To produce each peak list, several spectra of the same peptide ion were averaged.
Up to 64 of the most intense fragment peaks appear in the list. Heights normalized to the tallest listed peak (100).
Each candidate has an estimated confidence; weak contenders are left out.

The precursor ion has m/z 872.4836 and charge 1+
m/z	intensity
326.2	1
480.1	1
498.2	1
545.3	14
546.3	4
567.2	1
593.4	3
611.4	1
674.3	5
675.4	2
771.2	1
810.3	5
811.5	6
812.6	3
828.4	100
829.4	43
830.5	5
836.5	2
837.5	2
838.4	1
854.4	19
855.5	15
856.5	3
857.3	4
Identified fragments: 545.3: y5, 674.3: y6 +E, 854.4: prec-H2O, 546.3: y5 13C, 675.4: y6 13C
Possible identities:
#1 TPEVALSR (firm, 99%)
Molecular formula: C37H65N11O13
Calculated mass: 871.4763 Da
Intensity explained: 18%
Order taken from the database: T1-P2, V4-R8

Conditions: Taxonomy: Escherichia coli. Fragmentation = CID. Fragment masses are of low resolution, good to about 0.5 m/z.